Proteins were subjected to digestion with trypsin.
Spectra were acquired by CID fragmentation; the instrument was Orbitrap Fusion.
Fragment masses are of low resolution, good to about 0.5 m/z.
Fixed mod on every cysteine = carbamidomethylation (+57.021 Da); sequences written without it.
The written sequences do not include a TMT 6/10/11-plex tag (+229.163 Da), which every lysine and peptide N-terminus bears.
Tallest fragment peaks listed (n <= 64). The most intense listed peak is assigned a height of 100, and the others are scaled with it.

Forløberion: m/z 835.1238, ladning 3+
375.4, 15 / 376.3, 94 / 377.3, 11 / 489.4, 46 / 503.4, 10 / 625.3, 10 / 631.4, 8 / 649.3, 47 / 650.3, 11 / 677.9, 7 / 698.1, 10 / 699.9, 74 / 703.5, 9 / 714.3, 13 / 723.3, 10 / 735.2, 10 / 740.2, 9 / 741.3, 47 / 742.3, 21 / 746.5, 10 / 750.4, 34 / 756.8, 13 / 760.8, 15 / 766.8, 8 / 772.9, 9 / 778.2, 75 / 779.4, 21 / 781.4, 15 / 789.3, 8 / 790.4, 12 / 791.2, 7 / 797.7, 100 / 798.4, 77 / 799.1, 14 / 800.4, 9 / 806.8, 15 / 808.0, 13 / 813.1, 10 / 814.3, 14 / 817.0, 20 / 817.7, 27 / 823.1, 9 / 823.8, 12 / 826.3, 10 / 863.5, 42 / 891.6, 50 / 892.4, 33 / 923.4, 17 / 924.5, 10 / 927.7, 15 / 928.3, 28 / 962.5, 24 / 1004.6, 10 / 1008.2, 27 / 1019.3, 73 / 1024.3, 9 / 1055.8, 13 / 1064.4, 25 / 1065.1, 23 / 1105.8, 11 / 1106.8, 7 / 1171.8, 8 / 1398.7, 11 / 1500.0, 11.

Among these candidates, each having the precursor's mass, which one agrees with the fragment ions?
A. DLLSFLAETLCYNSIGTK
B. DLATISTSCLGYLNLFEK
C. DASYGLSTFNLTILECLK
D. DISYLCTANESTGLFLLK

Option C, DASYGLSTFNLTILECLK. Ion types: b and y; matched: 3 for A, 1 for B, 16 for C and 3 for D.

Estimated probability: 99%
Fragment annotation: y1 376.3, y2 489.4, y3 649.3, y4 778.2, y5 891.6, y6 1004.6, y7 1105.8, b3 503.4, b5 723.3, b7 923.4, b8 1024.3, b11 1398.7, b11++ 699.9, b12++ 750.4, b13++ 806.8, b14++ 863.5, b15++ 928.3, b16++ 1008.2, b17++ 1064.4, y3-H2O 631.4, b12-H2O++ 741.3, b17-H2O++ 1055.8, y1 iso1 377.3, y3 iso1 650.3, y4 iso1 779.4, y5 iso1 892.4, b7 iso1 924.5, y7 iso1 1106.8